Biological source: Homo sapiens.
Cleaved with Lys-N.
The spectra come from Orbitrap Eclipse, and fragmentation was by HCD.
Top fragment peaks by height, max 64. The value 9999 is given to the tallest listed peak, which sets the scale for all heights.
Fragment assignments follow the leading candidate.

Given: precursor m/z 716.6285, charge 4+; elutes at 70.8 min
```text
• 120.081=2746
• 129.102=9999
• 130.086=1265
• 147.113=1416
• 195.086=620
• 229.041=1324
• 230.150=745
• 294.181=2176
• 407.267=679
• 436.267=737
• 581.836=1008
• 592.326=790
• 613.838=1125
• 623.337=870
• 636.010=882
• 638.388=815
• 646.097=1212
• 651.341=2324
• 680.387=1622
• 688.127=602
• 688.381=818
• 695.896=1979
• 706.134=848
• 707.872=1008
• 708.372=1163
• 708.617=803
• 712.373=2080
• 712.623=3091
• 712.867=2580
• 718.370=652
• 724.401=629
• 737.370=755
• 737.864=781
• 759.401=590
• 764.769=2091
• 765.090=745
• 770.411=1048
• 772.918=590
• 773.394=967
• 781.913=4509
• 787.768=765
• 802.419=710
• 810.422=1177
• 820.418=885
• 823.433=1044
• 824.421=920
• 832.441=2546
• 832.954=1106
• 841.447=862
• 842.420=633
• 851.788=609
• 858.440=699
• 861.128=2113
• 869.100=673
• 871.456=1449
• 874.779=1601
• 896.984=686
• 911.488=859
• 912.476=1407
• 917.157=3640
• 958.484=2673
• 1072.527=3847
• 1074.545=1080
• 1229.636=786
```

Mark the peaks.
y1 (147.11), y2 (294.18), y3 (407.27), y5 (623.34), y6 (770.41), y7 (871.46), y8 (958.48), y9 (1072.53), y11++ (651.34), y13++ (737.37), y24+++ (874.78), y25+++ (912.48), b4 (436.27), b11++ (581.84), b12++ (638.39), b13++ (695.90), b14++ (724.40), b15++ (781.91), b16++ (832.44), b18+++ (636.01), y1-H2O (129.10), y1-NH3 (130.09), y15-H2O++ (842.42), b15-H2O++ (772.92), b15-NH3++ (773.39), b16-H2O++ (823.43), precursor-NH3++++ (712.37), int GH (195.09), int TK (230.15), F immonium (120.08), precursor-NH3++++ 13C (712.62)

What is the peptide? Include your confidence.
KLGHASDRIIALDGDTKNSTFSEIFK
How sure: firm, 99%